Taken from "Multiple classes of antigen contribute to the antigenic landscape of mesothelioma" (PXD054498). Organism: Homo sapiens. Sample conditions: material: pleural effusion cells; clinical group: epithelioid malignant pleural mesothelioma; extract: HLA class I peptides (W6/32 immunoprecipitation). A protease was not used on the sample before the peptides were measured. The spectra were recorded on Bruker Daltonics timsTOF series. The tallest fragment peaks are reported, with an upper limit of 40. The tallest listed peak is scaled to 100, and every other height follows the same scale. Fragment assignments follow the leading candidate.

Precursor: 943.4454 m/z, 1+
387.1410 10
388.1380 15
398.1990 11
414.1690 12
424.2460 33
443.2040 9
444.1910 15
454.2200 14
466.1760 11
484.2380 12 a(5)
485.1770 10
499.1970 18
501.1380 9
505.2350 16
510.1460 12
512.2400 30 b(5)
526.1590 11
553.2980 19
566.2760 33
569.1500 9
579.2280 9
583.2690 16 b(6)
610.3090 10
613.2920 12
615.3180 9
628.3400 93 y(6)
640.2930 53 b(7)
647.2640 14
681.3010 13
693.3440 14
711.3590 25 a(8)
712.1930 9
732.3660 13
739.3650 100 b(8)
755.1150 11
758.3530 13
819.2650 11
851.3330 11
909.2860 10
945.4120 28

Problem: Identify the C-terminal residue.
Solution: Tryptophan, symbol W.

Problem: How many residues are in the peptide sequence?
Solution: Residue count: 9.

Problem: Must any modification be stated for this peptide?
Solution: No modifications to list.

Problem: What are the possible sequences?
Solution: GEEPVAGVW
Probability: 99%

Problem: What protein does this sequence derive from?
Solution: Glutamate-rich WD repeat-containing protein 1 (GRWD1, Q9BQ67), residues 161 to 169.

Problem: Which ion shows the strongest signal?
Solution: The ion b(8) gives the peak at m/z 739.3650; it corresponds to the first 8 residues (GEEPVAGV), charge 1+.

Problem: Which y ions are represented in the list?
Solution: y6.

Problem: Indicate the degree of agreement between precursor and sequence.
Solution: The calculated m/z comes out at 943.4520, for an error of -7.0 ppm.